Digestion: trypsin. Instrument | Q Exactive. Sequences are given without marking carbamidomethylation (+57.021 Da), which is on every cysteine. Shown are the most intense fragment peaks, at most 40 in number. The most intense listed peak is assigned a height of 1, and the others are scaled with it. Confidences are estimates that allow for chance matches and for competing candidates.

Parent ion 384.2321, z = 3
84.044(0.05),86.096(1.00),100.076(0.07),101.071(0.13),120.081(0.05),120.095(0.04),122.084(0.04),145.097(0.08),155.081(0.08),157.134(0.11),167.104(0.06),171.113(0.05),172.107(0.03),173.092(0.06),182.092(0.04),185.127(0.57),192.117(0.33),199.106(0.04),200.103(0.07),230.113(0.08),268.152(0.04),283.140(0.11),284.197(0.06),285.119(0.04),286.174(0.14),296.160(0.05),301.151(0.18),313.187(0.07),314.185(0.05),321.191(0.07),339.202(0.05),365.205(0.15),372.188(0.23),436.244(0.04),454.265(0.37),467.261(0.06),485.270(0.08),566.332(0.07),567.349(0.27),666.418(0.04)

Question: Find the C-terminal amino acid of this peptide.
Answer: Arginine (R)

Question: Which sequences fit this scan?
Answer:
* ATQALVLAPTR[Label:13C(6)15N(4)] 99%

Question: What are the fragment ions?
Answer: [(185.127, "y1"), (286.174, "y2"), (192.117, "y3 2+"), (454.265, "y4"), (567.349, "y5"), (666.418, "y6"), (173.092, "b2"), (301.151, "b3"), (372.188, "b4"), (485.270, "b5"), (155.081, "b2-H2O"), (283.140, "b3-H2O"), (467.261, "b5-H2O"), (566.332, "b6-H2O"), (145.097, "a2"), (171.113, "int. PT-CO"), (172.107, "int. QA-CO"), (199.106, "int. PT"), (200.103, "int. QA"), (230.113, "int. TQ"), (284.197, "int. ALV"), (313.187, "int. QAL"), (84.044, "imm(Q-NH3)"), (86.096, "imm(L/I)"), (101.071, "imm(Q)")]

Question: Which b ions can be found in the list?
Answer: b2, b3, b4 and b5.

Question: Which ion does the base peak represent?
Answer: The signal at m/z 86.096 corresponds to imm(L/I), namely the immonium ion of leucine or isoleucine.

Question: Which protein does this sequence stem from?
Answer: Eukaryotic initiation factor 4A-I (EIF4A1, P60842), residues 100 to 110.